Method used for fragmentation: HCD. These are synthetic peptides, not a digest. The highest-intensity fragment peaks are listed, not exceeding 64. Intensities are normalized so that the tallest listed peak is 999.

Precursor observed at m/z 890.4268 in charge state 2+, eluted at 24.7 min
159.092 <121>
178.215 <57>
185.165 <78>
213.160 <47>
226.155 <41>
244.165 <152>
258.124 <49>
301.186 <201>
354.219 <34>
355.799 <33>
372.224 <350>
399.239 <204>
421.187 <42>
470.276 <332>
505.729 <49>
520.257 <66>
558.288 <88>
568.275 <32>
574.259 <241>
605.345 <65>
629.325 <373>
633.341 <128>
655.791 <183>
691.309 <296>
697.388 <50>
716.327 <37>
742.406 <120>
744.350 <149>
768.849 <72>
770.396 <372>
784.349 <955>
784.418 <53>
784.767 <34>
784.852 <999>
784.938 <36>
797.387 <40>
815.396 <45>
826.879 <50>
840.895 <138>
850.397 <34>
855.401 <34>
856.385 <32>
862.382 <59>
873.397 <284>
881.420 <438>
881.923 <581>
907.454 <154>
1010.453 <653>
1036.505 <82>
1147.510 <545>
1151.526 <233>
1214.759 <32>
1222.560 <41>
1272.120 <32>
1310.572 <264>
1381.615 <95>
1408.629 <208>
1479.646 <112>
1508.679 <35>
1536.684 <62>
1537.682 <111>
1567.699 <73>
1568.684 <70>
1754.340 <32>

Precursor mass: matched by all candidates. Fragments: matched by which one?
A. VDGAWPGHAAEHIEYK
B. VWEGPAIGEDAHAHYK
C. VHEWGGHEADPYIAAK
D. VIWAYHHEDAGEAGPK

VIWAYHHEDAGEAGPK, listed as D. Matched b and y fragment ions: 1 for A, 1 for B, 1 for C and 30 for D.

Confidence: confident, 99%
Ion assignments: 784.85 y14++ 13C; 784.35 y14++; 1010.45 y10; 881.92 precursor-H2O++ 13C; 1147.51 y11; 881.42 precursor-H2O++; 629.33 y7; 770.40 b6; 372.22 y4; 470.28 b4; 691.31 y13++; 873.40 y9; 1310.57 y12; 574.26 y11++; 1151.53 b9; 1408.63 b12; 399.24 b3; 301.19 y3; 655.79 y12++; 907.45 b7; 244.17 y2; 744.35 y8; 840.90 y15++; 633.34 b5; 159.09 Imm-W; 742.41 a6; 1537.68 b14 13C; 1381.62 y13; 558.29 y6; 1036.51 b8; 185.17 a2; 1567.70 y14; 768.85 b14++; 605.35 a5; 1536.68 b14; 505.73 y10++; 258.12 internal WA; 213.16 b2; 421.19 internal WAY; 226.16 y2-H2O; 1222.56 b10